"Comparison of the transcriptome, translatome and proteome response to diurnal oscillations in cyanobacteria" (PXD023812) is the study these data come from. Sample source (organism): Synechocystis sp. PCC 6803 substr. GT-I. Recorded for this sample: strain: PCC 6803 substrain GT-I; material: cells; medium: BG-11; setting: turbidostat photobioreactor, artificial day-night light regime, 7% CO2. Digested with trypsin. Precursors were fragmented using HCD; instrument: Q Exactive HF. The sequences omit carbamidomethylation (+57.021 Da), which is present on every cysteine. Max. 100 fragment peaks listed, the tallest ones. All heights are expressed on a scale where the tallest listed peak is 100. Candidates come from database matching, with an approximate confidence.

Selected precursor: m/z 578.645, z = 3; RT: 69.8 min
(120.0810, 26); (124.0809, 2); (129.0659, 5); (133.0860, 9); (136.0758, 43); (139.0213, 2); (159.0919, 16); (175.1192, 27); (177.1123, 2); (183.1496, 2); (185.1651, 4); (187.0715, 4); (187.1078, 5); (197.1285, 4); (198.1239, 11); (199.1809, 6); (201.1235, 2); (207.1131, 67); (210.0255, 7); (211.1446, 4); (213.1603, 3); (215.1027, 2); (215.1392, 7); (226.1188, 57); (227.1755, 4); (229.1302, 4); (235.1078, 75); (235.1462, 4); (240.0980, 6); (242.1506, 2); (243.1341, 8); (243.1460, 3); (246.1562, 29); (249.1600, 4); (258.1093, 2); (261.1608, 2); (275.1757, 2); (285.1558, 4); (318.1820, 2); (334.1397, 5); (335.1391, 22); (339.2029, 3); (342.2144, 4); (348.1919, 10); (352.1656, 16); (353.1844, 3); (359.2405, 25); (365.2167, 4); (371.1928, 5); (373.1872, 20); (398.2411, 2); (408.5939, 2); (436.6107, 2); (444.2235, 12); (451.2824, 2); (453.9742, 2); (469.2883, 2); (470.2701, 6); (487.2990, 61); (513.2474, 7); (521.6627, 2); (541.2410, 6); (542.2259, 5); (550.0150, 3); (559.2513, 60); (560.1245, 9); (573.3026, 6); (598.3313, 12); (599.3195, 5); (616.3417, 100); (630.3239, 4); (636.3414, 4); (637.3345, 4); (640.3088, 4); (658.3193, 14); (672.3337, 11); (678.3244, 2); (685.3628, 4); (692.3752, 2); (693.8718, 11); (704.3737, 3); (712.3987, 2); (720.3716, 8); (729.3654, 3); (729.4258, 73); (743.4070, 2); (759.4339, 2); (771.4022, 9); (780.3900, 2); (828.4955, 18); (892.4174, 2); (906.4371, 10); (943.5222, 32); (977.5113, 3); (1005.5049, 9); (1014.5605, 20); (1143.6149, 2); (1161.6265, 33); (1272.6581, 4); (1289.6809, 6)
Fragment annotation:
y1 175.1192
y2 246.1562
y3 359.2405
y4 487.2990
y5 616.3417
y6 729.4258
y6^2 365.2167
y7 828.4955
y8 943.5222
y9 1014.5605
y10 1161.6265
y11 1289.6809
y12^2 693.8718
b2 235.1078
b3 348.1919
b5 573.3026
b6 720.3716
b8 906.4371
b9 1005.5049
y2-NH3 229.1302
y3-NH3 342.2144
y4-H2O 469.2883
y4-NH3 470.2701
y5-H2O 598.3313
y5-NH3 599.3195
y6-NH3 712.3987
y10-H2O 1143.6149
y11-NH3 1272.6581
y11-H2O^2 636.3414
y12-NH3^2 685.3628
a2 207.1131
a6 692.3752
a9 977.5113
internal-LP-CO 183.1496
internal-VL-CO 185.1651
internal-AD 187.0715
internal-DV-CO 187.1078
internal-PQ-CO 198.1239
internal-LP 211.1446
internal-VL 213.1603
internal-DV 215.1027
internal-LE-CO 215.1392
internal-PQ 226.1188
internal-EQ-H2O 240.0980
internal-QL 242.1506
internal-LE 243.1341
internal-EQ 258.1093
internal-FAD 334.1397
internal-LPQ 339.2029
internal-LEQ-H2O 353.1844
internal-LEQ 371.1928
internal-PQF 373.1872
internal-PQFA 444.2235
internal-PQFAD 559.2513
internal-PQFADV 658.3193
imm(F) 120.0810
imm(Y) 136.0758
Assignment: AYLPQFADVLEQLAR, almost certain, 99%
Molecular formula: C80H124N20O23 | Protein: Glutathione hydrolase proenzyme (ggt, P74181) | Protein positions: 184-198 | Precursor neutral mass: 1732.913 Da | Order not fixed by the main ion series: A1-Y2